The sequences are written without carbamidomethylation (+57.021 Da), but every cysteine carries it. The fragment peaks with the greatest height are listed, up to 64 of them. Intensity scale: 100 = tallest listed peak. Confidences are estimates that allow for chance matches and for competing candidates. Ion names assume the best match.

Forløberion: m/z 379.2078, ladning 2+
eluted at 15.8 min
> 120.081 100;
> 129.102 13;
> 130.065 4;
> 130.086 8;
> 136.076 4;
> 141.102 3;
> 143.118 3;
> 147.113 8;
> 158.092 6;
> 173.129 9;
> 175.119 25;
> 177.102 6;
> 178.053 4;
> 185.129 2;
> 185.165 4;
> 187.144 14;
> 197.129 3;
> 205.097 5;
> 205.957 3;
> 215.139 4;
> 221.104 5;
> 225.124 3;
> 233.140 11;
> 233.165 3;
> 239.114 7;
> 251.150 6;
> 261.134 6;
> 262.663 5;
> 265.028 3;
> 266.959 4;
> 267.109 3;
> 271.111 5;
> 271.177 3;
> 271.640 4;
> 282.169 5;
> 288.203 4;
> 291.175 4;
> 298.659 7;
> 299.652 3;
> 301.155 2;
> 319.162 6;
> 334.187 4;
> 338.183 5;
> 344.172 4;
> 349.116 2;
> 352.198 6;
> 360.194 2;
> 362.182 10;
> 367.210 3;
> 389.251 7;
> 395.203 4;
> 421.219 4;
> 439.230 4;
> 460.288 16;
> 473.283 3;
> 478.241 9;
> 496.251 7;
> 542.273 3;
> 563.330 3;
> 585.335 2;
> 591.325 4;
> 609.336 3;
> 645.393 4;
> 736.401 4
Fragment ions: none made
Peptide matches: no peptide assigned
Precursor neutral mass: 756.401 Da

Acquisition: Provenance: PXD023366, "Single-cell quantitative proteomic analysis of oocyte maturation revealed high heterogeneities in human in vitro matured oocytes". The sample material stems from Homo sapiens. Experimental condition: material: oocyte (single cell); time: metaphase II; treatment: in vivo maturation. Digestion enzyme: trypsin. The instrument was Q Exactive HF, and the fragmentation method was HCD.